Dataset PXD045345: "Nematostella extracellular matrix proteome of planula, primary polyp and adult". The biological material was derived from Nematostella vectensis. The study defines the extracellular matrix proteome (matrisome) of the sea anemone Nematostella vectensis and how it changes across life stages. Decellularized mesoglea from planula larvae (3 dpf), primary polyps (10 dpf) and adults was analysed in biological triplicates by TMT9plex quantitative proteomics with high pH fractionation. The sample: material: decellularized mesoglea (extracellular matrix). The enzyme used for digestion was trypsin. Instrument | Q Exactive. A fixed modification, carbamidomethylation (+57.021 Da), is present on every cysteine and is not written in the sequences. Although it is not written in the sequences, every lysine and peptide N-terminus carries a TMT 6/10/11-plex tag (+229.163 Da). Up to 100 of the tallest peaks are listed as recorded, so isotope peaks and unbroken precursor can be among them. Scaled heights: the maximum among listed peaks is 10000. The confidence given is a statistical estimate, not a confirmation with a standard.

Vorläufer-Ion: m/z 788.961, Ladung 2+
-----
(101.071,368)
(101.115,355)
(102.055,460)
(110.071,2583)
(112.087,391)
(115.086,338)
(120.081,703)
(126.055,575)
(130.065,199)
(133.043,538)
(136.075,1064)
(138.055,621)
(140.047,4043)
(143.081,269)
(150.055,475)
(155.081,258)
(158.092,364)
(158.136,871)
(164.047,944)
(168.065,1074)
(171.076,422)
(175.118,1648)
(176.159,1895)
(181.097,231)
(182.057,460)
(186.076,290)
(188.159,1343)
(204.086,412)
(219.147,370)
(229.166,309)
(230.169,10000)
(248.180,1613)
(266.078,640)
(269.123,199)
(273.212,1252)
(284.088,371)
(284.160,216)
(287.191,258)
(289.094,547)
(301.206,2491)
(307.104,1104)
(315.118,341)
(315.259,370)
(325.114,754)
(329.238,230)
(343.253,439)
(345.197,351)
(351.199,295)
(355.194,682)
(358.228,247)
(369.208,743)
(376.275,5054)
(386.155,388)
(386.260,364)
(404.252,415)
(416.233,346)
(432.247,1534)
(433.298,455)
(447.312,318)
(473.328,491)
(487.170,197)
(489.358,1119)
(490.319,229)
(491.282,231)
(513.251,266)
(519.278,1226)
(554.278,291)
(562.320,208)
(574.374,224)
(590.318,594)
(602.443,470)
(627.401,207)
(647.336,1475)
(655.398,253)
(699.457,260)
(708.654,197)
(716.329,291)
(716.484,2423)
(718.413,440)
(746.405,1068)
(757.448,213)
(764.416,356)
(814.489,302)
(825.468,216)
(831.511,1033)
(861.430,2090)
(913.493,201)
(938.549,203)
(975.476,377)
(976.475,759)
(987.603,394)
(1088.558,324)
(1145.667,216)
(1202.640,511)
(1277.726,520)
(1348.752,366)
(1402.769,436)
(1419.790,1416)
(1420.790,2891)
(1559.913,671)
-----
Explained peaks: 376.275 = y1 +K | 489.358 = y2 +I | 602.443 = y3 +L | 716.484 = y4 +N | 831.511 = y5 +D | 987.603 = y7 +GV | 1145.667 = y9 +SA | 301.206 = b1 +A | 432.247 = b2 +M | 519.278 = b3 +S | 590.318 = b4 +A | 647.336 = b5 +G | 746.405 = b6 +V | 861.430 = b7 +D | 975.476 = b8 +N | 1088.558 = b9 +L | 699.457 = y4-NH3 | 814.489 = y5-NH3 | 273.212 = a1 | 404.252 = a2 | 491.282 = a3 | 562.320 = a4 | 718.413 = a6 | 230.169 = intact tag
Proposed sequence: AMSAGVDNLIK [firm, 99%]
Modified residues: only the fixed ones
Calculated monoisotopic mass: 1575.9060 Da
Explained intensity: 43%
Bonds covered: 10 of 10
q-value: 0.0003
Protein match: Class II aldolase/adducin N-terminal domain-containing protein (NEMVEDRAFT_v1g99928, A7S0I1)
Protein positions: 274-284
Organism: Nematostella vectensis
Precursor neutral mass: 1575.907 Da